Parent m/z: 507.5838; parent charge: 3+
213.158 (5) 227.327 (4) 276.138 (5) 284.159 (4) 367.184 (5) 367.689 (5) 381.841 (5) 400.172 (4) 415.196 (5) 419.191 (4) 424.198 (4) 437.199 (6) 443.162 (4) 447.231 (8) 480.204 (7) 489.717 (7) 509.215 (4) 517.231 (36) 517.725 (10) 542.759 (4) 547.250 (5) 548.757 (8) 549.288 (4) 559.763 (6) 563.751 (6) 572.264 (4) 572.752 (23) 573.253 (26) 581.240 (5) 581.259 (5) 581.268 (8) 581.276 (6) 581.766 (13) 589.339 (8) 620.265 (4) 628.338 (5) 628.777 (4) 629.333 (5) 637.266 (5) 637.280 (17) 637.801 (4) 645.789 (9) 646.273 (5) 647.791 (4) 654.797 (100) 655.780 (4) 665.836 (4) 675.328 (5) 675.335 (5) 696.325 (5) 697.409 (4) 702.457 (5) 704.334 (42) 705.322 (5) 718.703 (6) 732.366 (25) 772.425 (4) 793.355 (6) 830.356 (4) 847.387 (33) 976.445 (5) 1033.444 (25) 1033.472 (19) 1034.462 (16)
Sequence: IVFQGEN(+0.98)GKQEDR (confidence 99%)
Calculated monoisotopic mass: 1519.7267 Da; Matched intensity: 59%; Cleavages seen: 10 of 12; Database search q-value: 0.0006; Source protein: Thiol:disulfide interchange protein DsbD (NEF87_001335, A0ABY6HNR5); Location: 87-99; Taxon: Candidatus Lokiarchaeum; Stretches of unproven order: E11-R13
Matched peaks:
- 213.158: b2
- 415.196: y7-18(2+)
- 419.191: y3
- 424.198: y7(2+)
- 480.204: y8-17(2+)
- 517.231: y9(2+)
- 547.250: y4
- 572.264: y10-18(2+)
- 572.752: y10-17(2+)
- 573.253: y10-17(2+) isotope
- 581.259: y10(2+)
- 645.789: y11-18(2+)
- 646.273: y11-17(2+)
- 654.797: y11(2+)
- 675.335: y5
- 704.334: y12(2+)
- 732.366: y6
- 830.356: y7-17
- 847.387: y7
- 976.445: y8
- 1033.444: y9

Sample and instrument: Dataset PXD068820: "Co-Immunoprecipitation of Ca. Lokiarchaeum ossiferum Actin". Species of origin: Candidatus Lokiarchaeum ossiferum. Sample conditions: material: formaldehyde-crosslinked cell lysate; treatment: anti-Lokiactin antibody pull-down; extract: immunoprecipitation, on-bead digest. Enzymatic digestion was performed using trypsin. Spectrometer: timsTOF HT.